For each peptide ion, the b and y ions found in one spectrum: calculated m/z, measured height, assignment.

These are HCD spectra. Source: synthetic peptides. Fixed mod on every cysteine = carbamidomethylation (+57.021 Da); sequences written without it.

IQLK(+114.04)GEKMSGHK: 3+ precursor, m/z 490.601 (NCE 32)
147.11	150	y1
242.15	360	b2
284.17	60	y2
341.19	50	y3
344.18	20	y6 2+
428.23	210	y4
437.22	80	y8 2+
558.28	360	y9 2+
559.27	200	y5
614.83	999	y10 2+
662.35	30	b11 2+
678.86	360	y11 2+
687.36	80	y6
816.40	40	y7
873.42	529	y8
1115.56	80	y9

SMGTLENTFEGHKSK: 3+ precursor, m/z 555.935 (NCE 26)
147.11	10	y1
219.08	100	b2
234.14	20	y2
276.10	20	b3
377.15	10	b4
524.26	30	y9 2+
588.79	70	y10 2+
645.33	110	y11 2+
685.36	20	y6
695.85	80	y12 2+
724.36	999	y13 2+
789.88	40	y14 2+
832.43	30	y7
933.48	20	y8
1047.52	30	y9
1176.56	10	y10

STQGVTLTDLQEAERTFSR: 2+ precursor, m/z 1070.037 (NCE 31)
175.12	170	y1
262.15	30	y2
317.15	20	b3
374.17	130	b4
473.24	110	b5
510.27	50	y4
574.28	30	b6
618.82	999	y10 2+
666.37	160	y5
676.33	30	y11 2+
687.37	40	b7
783.40	40	y13 2+
866.45	30	y7
883.46	30	y15 2+
903.44	140	b9
911.97	70	y16 2+
976.00	30	y17 2+
1236.63	260	y10

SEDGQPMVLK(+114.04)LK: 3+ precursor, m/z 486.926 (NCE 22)
147.11	130	y1
217.08	310	b2
260.20	140	y2
308.21	130	y4 2+
332.11	50	b3
357.75	80	y5 2+
389.13	30	b4
471.79	609	y7 2+
502.33	470	y3
517.19	400	b5
600.29	30	b10 2+
614.24	490	b6
615.42	999	y4
621.85	390	y10 2+
656.83	30	b11 2+
686.37	70	y11 2+
714.49	959	y5
745.28	340	b7
844.35	140	b8
845.53	90	y6
942.58	380	y7

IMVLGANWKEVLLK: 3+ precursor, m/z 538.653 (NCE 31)
147.11	420	y1
245.13	689	b2
260.20	360	y2
344.20	290	b3
373.28	250	y3
457.28	30	b4
472.35	130	y4
515.31	490	y8 2+
550.83	210	y9 2+
579.34	629	y10 2+
585.34	70	b6
601.39	430	y5
635.88	999	y11 2+
685.41	799	y12 2+
750.93	470	y13 2+
1029.61	430	y8
1100.65	150	y9
1157.67	639	y10
1241.67	40	b11
1270.75	140	y11

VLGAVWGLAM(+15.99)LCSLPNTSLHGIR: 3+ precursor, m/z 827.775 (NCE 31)
175.12	80	y1
213.16	110	b2
270.18	230	b3
288.20	20	y2
341.22	270	b4
345.22	100	y3
440.29	80	b5
482.28	120	y4
497.78	120	y9 2+
595.37	30	y5
626.37	40	b6
677.85	110	y12 2+
682.40	30	y6
683.39	20	b7
734.39	20	y13 2+
783.45	20	y7
796.47	20	b8
807.91	60	y14 2+
843.43	60	y15 2+
897.49	100	y8
899.97	80	y16 2+
928.48	100	y17 2+
994.54	999	y9
1014.54	30	b10
1021.52	270	y18 2+
1071.05	30	y19 2+
1107.63	100	y10
1135.08	80	y21 2+
1194.66	170	y11
1354.69	170	y12
1467.77	80	y13

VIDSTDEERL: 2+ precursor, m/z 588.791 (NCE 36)
213.16	110	b2
288.20	60	y2
328.19	40	b3
417.25	100	y3
546.29	160	y4
661.32	100	y5
762.36	100	y6
849.39	390	y7
964.42	999	y8
1077.51	110	y9

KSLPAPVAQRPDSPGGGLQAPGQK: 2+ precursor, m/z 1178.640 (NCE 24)
429.25	759	y4
500.28	140	y5
628.34	40	y6
693.43	100	b7
764.47	50	b8
929.00	60	b19 2+
964.52	170	b20 2+
1009.54	130	y11
1013.05	60	b21 2+
1014.53	350	y21 2+
1041.56	90	b22 2+
1048.63	90	b10
1071.08	140	y22 2+
1096.57	999	y12
1105.59	320	b23 2+
1114.59	689	y23 2+
1260.71	969	b12
1308.65	70	y14
1347.74	70	b13
1663.85	50	y17
1857.00	50	b19
1859.97	70	y19
1928.03	230	b20

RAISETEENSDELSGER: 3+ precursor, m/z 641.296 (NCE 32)
175.12	230	y1
228.15	30	b2
304.16	40	y2
329.68	20	b6 2+
341.23	250	b3
361.18	370	y3
394.20	10	b7 2+
428.26	140	b4
448.22	999	y4
458.72	20	b8 2+
515.74	10	b9 2+
557.30	569	b5
559.26	120	b10 2+
561.30	679	y5
616.77	20	b11 2+
658.35	400	b6
690.34	470	y6
787.39	729	b7
805.37	450	y7
874.38	50	b16 2+
892.40	380	y8
916.44	440	b8
1006.44	260	y9
1030.48	130	b9
1117.51	70	b10
1135.49	90	y10
1232.54	50	b11
1264.53	10	y11
1361.58	60	b12

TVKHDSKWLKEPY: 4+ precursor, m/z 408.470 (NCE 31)
182.08	624	y1
201.12	175	b2
233.64	87	b4 2+
279.13	999	y2
291.16	62	b5 2+
398.72	125	b7 2+
408.18	37	y3
408.57	100	b10 3+
418.22	75	y6 2+
434.89	50	y10 3+
451.58	237	b11 3+
477.59	125	y11 3+
482.27	25	y7 2+
483.93	150	b12 3+
491.76	87	b8 2+
510.61	150	y12 3+
525.78	75	y8 2+
536.27	187	y4
548.30	75	b9 2+
581.30	137	b5
583.30	62	y9 2+
612.35	75	b10 2+
649.36	112	y5
651.83	150	y10 2+
676.87	62	b11 2+
715.88	37	y11 2+
796.43	25	b7
835.43	37	y6
1095.59	12	b9

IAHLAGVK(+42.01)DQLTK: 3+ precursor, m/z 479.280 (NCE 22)
147.11	110	y1
185.13	30	b2
248.16	160	y2
302.67	50	y5 2+
322.19	30	b3
331.70	90	b7 2+
361.24	70	y3
387.72	410	y6 2+
416.76	240	b8 2+
435.27	20	b4
437.26	100	y7 2+
465.77	60	y8 2+
474.27	90	b9 2+
489.30	90	y4
501.28	10	y9 2+
506.31	50	b5
538.30	90	b10 2+
563.33	270	b6
594.84	80	b11 2+
604.33	999	y5
626.36	60	y11 2+
645.36	70	b12 2+
662.40	320	b7
774.44	410	y6
832.50	30	b8
947.53	10	b9
1075.59	20	b10

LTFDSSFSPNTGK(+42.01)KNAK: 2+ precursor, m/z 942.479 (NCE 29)
147.11	70	y1
215.14	280	b2
332.19	240	y3
460.29	190	y4
477.23	80	b4
500.28	50	y9 2+
543.80	70	y10 2+
687.41	210	y6
704.36	430	y13 2+
761.88	70	y14 2+
788.46	110	y7
835.41	210	y15 2+
885.94	90	y16 2+
999.56	999	y9
1086.59	789	y10
1233.66	330	y11
1320.69	80	y12
1407.72	110	y13
1522.75	80	y14

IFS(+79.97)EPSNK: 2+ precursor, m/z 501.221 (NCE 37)
147.11	200	y1
223.12	30	y4 2+
261.16	300	b2
348.19	100	y3
445.24	999	y4
574.28	40	y5
741.29	30	b6

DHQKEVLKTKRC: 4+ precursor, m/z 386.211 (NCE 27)
179.05	210	y1
253.09	579	b2
282.65	210	y4 2+
302.18	53	y7 3+
319.65	210	b5 2+
326.85	53	b8 3+
335.15	158	y2
346.70	368	y5 2+
369.18	105	b6 2+
381.15	263	b3
387.90	105	y9 3+
403.24	683	y6 2+
430.58	105	y10 3+
452.77	999	y7 2+
455.27	53	b11 3+
463.24	210	y3
476.27	158	y11 3+
509.25	53	b4
517.29	631	y8 2+
564.29	473	y4
638.29	53	b5
692.39	210	y5
805.47	53	y6